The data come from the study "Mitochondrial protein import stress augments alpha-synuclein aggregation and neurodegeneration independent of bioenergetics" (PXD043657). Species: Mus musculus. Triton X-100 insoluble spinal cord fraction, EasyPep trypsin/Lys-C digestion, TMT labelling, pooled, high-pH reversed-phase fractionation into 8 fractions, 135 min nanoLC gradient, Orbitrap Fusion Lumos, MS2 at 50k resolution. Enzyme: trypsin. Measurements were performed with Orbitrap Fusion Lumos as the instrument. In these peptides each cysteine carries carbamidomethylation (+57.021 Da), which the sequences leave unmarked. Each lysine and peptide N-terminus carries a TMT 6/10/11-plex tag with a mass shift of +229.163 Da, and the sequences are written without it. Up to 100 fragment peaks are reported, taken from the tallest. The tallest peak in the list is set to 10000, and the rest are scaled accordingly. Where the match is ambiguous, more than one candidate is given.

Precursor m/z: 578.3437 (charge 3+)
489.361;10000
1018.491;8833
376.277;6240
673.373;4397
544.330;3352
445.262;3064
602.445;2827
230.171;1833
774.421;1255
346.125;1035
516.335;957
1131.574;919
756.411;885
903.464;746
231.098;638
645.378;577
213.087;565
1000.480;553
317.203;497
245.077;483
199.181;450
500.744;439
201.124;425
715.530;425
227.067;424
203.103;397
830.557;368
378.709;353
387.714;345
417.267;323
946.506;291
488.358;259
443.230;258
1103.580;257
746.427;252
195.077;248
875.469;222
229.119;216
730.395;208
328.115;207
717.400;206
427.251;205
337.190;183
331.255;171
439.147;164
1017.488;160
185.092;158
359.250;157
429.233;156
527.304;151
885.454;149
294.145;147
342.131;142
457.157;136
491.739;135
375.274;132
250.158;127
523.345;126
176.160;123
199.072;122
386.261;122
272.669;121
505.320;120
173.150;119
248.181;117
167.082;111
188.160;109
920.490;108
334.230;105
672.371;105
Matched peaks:
  376.28 y1
  489.36 y2
  602.45 y3
  715.53 y4
  830.56 y5
  317.20 b1
  445.26 b2
  544.33 b3
  673.37 b4
  774.42 b5
  903.46 b6
  1018.49 b7
  1131.57 b8
  359.25 y1-NH3
  427.25 b2-H2O
  527.30 b3-NH3
  756.41 b5-H2O
  885.45 b6-H2O
  1000.48 b7-H2O
  417.27 a2
  516.34 a3
  645.38 a4
  746.43 a5
  875.47 a6
  1103.58 a8
  201.12 int(VE-CO)
  203.10 int(ET-CO)
  213.09 int(ET-H2O)
  227.07 int(ED-H2O)
  229.12 int(VE)
  231.10 int(ET)
  245.08 int(ED)
  328.12 int(TED-H2O)
  346.13 int(TED)
  230.17 tag ion
Sequences that fit:
  SQVETEDLILK, probability 99%
Modified residues: only the fixed ones; Chemical formula: C71[13C]8H135N15[15N]2O25; Theoretical neutral mass: 1732.0024 Da; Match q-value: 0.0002; Precursor neutral mass: 1732.009 Da